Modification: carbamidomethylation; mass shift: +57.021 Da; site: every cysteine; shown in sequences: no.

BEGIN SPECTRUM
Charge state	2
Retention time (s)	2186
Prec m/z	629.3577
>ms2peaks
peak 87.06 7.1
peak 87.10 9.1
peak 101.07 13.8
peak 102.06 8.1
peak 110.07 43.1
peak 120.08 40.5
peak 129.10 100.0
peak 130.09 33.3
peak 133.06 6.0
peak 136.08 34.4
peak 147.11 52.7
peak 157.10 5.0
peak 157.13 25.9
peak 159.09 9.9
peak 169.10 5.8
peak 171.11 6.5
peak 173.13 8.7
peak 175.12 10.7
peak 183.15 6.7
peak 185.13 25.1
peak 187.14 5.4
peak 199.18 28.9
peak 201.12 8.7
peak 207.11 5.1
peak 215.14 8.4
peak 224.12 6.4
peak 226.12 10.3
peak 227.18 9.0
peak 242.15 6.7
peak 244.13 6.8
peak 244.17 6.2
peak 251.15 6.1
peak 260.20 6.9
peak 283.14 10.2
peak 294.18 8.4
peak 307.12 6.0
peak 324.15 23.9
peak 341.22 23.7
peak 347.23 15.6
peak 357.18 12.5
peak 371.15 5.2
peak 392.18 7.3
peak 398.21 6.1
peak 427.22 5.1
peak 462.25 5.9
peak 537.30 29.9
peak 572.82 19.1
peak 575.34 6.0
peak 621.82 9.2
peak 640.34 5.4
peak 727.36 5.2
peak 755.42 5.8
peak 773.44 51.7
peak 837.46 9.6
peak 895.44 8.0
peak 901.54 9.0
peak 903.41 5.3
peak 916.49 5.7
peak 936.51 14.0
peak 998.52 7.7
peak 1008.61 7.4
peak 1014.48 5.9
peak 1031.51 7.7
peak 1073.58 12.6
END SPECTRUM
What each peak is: 147.11 [y1]; 260.20 [y2]; 347.23 [y3]; 462.25 [y4]; 575.34 [y5]; 773.44 [y7]; 901.54 [y8]; 1073.58 [y10]; 537.30 [y10 2+]; 572.82 [y11 2+]; 185.13 [b2]; 242.15 [b3]; 357.18 [b4]; 998.52 [b10]; 129.10 [y1-H2O]; 130.09 [y1-NH3]; 755.42 [y7-H2O]; 157.13 [a2]; 427.22 [internal PTLD]
Suggested sequence: LAGDKPTLDSLK (confidence 0.99)
Precursor mass error: +2.6 ppm
Explained intensity: 47%
Cleavages seen: 10 of 11
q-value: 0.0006
Measured neutral mass: 1256.701 Da
Order taken from the database: P6-T7

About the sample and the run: Peptides were produced with trypsin as the protease. Ion dissociation was performed by HCD.